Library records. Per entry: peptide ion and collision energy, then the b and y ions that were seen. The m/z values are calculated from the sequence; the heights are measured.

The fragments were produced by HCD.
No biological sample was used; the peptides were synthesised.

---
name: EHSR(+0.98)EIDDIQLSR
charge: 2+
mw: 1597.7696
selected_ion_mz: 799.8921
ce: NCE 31
MZ: [175.119, 262.151, 267.109, 354.141, 375.235, 503.294, 511.226, 616.378, 640.269, 731.405, 735.371, 753.353, 846.432, 959.516, 983.406, 1088.558, 1096.491, 1245.643, 1332.675]
y: [90, 130, 1000, 220, 110, 180, 30, 370, 40, 330, 120, 20, 500, 510, 30, 900, 20, 60, 180]
annotation: ["y1", "y2", "b2", "b3", "y3", "y4", "b4", "y5", "b5", "y6", "y12++", "b6", "y7", "y8", "b8", "y9", "b9", "y10", "y11"]

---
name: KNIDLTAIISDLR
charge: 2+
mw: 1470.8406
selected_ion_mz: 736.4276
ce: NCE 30
MZ: [175.119, 288.203, 356.229, 471.256, 490.262, 584.340, 603.346, 685.388, 716.430, 756.425, 787.467, 869.509, 888.515, 982.593, 1001.599, 1116.626, 1229.710]
y: [70, 140, 220, 130, 200, 160, 260, 100, 140, 50, 350, 100, 480, 60, 250, 1000, 130]
annotation: ["y1", "y2", "b3", "b4", "y4", "b5", "y5", "b6", "y6", "b7", "y7", "b8", "y8", "b9", "y9", "y10", "y11"]

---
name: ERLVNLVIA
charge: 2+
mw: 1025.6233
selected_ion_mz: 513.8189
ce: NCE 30
MZ: [203.139, 302.207, 306.677, 363.219, 412.753, 498.303, 612.346, 725.430, 824.499, 937.583]
y: [390, 30, 40, 160, 40, 20, 210, 690, 1000, 20]
annotation: ["y2", "y3", "b5++", "b6++", "b7++", "b4", "b5", "b6", "b7", "b8"]